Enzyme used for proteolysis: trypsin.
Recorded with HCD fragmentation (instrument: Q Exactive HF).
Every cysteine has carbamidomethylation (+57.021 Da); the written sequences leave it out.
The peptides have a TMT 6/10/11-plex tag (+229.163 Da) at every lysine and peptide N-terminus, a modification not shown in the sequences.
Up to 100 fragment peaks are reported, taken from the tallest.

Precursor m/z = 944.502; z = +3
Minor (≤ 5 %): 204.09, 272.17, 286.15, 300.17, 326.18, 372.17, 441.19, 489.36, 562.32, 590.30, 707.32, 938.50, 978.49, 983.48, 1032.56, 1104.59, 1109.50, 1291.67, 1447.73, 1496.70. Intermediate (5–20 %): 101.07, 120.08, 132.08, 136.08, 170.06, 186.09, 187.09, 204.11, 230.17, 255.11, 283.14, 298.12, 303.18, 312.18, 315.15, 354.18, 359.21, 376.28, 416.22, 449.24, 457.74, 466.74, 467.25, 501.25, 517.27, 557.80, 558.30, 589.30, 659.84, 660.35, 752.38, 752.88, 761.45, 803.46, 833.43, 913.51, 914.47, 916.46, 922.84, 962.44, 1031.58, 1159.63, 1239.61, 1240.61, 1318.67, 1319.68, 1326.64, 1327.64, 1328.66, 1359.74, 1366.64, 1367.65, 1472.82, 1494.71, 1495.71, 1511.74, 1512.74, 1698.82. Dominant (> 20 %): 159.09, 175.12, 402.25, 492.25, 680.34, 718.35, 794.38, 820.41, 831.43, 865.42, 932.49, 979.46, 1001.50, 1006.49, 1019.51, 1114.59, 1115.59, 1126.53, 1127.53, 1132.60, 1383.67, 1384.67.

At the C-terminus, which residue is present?
It is arginine (R).

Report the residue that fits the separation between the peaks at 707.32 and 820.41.
A residue mass of 113.08, that of leucine or isoleucine (L/I), matches the observed gap of 113.09.

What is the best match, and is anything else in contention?
ETCSLWPGQALSLQVEQLLHHR
ID confidence: 0.99

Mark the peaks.
| m/z | ion |
|---|---|
| 101.07 | imm. Q |
| 159.09 | imm. W |
| 175.12 | y_1+ |
| 230.17 | intact tag |
| 283.14 | int PGQ |
| 312.18 | y_2+ |
| 354.18 | int PGQA |
| 359.21 | b_1+ |
| 449.24 | y_3+ |
| 562.32 | y_4+ |
| 707.32 | b_4+ |
| 803.46 | y_6+ |
| 820.41 | b_5+ |
| 913.51 | y_16++ |
| 938.50 | prec-H2O+++ |
| 978.49 | a_6+ |
| 1006.49 | b_6+ |
| 1031.58 | y_8+ |
| 1159.63 | y_9+ |
| 1359.74 | y_11+ |
| 1472.82 | y_12+ |
Likely interfering peptide: ETEEITSLWQGSLFNANYDVQR (3+), giving y_2+ 303.18, y_3+ 402.25, y_4+ 517.27, b_3+ 589.30, y_5+ 680.34, b_4+ 718.35, y_6+ 794.38, b_5+ 831.43, y_7+ 865.42, y_8+ 979.46, b_7+ 1019.51, y_9+ 1126.53, b_8+ 1132.60, y_10+ 1239.61, b_9+ 1318.67, y_11+ 1326.64, y_12+ 1383.67